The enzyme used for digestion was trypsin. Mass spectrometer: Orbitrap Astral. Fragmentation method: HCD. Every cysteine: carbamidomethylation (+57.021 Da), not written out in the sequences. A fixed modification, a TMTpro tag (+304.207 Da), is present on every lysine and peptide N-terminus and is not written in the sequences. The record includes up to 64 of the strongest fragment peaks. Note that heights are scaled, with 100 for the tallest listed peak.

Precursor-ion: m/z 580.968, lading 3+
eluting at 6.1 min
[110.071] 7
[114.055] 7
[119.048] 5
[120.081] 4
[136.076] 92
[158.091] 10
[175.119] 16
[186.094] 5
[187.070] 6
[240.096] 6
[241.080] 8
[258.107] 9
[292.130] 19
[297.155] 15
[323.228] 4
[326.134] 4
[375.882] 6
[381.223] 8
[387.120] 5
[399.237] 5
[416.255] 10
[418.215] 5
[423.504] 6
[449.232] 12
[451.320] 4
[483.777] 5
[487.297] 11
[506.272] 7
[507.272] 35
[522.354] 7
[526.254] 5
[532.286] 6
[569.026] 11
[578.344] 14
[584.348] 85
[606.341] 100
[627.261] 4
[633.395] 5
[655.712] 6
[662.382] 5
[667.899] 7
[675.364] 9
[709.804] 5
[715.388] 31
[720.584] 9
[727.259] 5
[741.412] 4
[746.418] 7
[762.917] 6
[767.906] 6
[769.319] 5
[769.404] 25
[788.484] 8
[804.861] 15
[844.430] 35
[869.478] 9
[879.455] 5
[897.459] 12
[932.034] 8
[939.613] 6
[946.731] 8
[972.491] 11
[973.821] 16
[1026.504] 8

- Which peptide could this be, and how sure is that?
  {"SDVYQEMPAQLR": "99%"}

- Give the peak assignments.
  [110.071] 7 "unassigned"
[114.055] 7 "unassigned"
[119.048] 5 "unassigned"
[120.081] 4 "unassigned"
[136.076] 92 "Y immonium"
[158.091] 10 "y1-NH3"
[175.119] 16 "y1"
[186.094] 5 "unassigned"
[187.070] 6 "unassigned"
[240.096] 6 "internal QE-H2O"
[241.080] 8 "unassigned"
[258.107] 9 "internal QE"
[292.130] 19 "internal YQ"
[297.155] 15 "internal PAQ"
[323.228] 4 "unassigned"
[326.134] 4 "unassigned"
[375.882] 6 "unassigned"
[381.223] 8 "unassigned"
[387.120] 5 "unassigned"
[399.237] 5 "y3-NH3"
[416.255] 10 "y3"
[418.215] 5 "unassigned"
[423.504] 6 "unassigned"
[449.232] 12 "unassigned"
[451.320] 4 "unassigned"
[483.777] 5 "unassigned"
[487.297] 11 "y4"
[506.272] 7 "unassigned"
[507.272] 35 "b2"
[522.354] 7 "unassigned"
[526.254] 5 "unassigned"
[532.286] 6 "unassigned"
[569.026] 11 "unassigned"
[578.344] 14 "a3"
[584.348] 85 "y5"
[606.341] 100 "b3"
[627.261] 4 "unassigned"
[633.395] 5 "unassigned"
[655.712] 6 "unassigned"
[662.382] 5 "unassigned"
[667.899] 7 "unassigned"
[675.364] 9 "unassigned"
[709.804] 5 "unassigned"
[715.388] 31 "y6"
[720.584] 9 "unassigned"
[727.259] 5 "unassigned"
[741.412] 4 "a4"
[746.418] 7 "unassigned"
[762.917] 6 "unassigned"
[767.906] 6 "unassigned"
[769.319] 5 "unassigned"
[769.404] 25 "b4"
[788.484] 8 "unassigned"
[804.861] 15 "unassigned"
[844.430] 35 "y7"
[869.478] 9 "unassigned"
[879.455] 5 "b5-H2O"
[897.459] 12 "b5"
[932.034] 8 "unassigned"
[939.613] 6 "unassigned"
[946.731] 8 "unassigned"
[972.491] 11 "y8"
[973.821] 16 "unassigned"
[1026.504] 8 "b6"

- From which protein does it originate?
  2-oxoisovalerate dehydrogenase subunit alpha, mitochondrial (BCKDHA, P12694), residues 410 to 421.